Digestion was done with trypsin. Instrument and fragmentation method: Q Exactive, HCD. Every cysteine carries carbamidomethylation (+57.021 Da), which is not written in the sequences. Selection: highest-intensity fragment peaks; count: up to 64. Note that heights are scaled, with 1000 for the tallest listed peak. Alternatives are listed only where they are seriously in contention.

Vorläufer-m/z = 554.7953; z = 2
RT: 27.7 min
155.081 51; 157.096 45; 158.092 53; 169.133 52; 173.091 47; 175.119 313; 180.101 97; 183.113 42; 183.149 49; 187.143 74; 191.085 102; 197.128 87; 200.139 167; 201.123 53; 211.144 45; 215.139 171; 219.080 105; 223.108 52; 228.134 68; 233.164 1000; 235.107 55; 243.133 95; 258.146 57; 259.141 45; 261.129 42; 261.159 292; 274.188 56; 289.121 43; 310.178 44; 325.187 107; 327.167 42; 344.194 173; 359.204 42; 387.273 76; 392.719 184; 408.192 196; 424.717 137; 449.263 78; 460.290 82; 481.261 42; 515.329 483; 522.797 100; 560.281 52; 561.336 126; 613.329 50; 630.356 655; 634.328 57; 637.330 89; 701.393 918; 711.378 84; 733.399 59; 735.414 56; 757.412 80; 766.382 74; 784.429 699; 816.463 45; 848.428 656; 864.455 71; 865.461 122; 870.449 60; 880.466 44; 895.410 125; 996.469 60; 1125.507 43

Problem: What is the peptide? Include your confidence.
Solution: FIM[Oxidation]AN[Deamidated]GALVR (high)

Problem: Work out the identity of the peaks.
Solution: 175.119: y1, 274.188: y2, 387.273: y3, 515.329: y5, 630.356: y6, 701.393: y7, 848.428: y8, 424.717: y8^2, 481.261: y9^2, 261.159: b2, 408.192: b3, 158.092: y1-NH3, 613.329: y6-NH3, 784.429: y8-CH4SO, 392.719: y8-CH4SO^2, 449.263: y9-CH4SO^2, 344.194: b3-CH4SO, 233.164: a2, 522.797: prec-CH4SO^2, 191.085: int M[Oxidation]A-CO, 219.080: int M[Oxidation]A

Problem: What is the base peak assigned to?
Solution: It is a2 at m/z 233.164: the first 2 residues (FI), charge 1+, minus CO.

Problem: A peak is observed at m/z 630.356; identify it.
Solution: The ion y6 accounts for m/z 630.356: the last 6 residues (NGALVR), charge 1+.